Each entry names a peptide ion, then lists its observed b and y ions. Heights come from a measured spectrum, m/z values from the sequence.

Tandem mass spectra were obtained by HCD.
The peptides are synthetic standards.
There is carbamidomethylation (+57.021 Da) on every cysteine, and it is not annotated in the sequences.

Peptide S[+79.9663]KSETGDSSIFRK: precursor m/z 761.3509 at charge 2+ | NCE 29
147.113 15 "y1", 296.101 14 "b2", 303.214 8 "y2"
383.133 9 "b3", 450.282 18 "y3", 570.288 9 "y10++"
613.804 27 "y11++", 677.852 48 "y12++", 688.298 31 "b12++"
737.430 90 "y6", 785.271 14 "b7", 852.457 16 "y7"
909.479 64 "y8", 1010.527 84 "y9", 1139.569 99 "y10"
1226.601 100 "y11"

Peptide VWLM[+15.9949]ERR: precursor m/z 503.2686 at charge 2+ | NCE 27
175.119 48 "y1", 286.155 56 "b2", 331.220 100 "y2"
360.695 12 "y5++", 399.239 12 "b3", 453.734 26 "y6++"
546.274 9 "b4", 607.298 8 "y4", 675.317 26 "b5"
720.382 16 "y5", 831.418 22 "b6"

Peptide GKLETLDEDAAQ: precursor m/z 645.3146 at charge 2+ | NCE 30
147.076 100 "y1", 186.124 6 "b2", 218.114 37 "y2"
289.151 3 "y3", 299.208 2 "b3", 404.178 1 "y4"
428.250 8 "b4", 501.243 3 "b9++", 529.298 4 "b5"
536.761 2 "b10++", 572.280 2 "b11++", 642.382 7 "b6"
757.409 6 "b7", 886.452 3 "b8", 1001.479 10 "b9"
1072.516 16 "b10", 1143.553 19 "b11"

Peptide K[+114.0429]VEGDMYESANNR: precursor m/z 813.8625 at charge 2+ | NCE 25
175.119 3 "y1", 289.162 4 "y2", 342.214 35 "b2"
403.205 7 "y3", 471.256 30 "b3", 474.242 7 "y4"
528.278 4 "b4", 561.274 21 "y5", 643.305 10 "b5"
690.317 17 "y6", 774.345 9 "b6", 853.380 19 "y7"
937.408 10 "b7", 984.420 22 "y8", 1066.451 10 "b8"
1099.447 9 "y9", 1153.483 4 "b9", 1156.469 54 "y10"
1224.520 3 "b10", 1285.511 100 "y11", 1384.580 8 "y12"
1452.606 2 "b12"

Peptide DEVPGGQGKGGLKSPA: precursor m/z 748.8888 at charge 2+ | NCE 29
187.108 43 "y2", 245.077 59 "b2", 274.140 18 "y3"
344.145 10 "b3", 402.235 3 "y4", 577.320 100 "y13++"
626.854 10 "y14++", 629.362 3 "y7", 655.839 9 "b14++"
691.375 1 "y15++", 814.478 3 "y9", 999.558 2 "y11"
1056.580 3 "y12", 1095.543 2 "b12", 1153.632 27 "y13"
1223.638 4 "b13", 1310.670 3 "b14"

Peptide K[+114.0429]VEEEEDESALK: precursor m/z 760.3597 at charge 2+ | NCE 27
147.113 12 "y1", 342.214 26 "b2", 418.266 11 "y4"
471.256 15 "b3", 547.309 7 "y5", 600.299 7 "b4"
791.378 10 "y7", 920.421 11 "y8", 1049.463 27 "y9"
1178.506 100 "y10", 1260.523 11 "b10", 1277.574 13 "y11"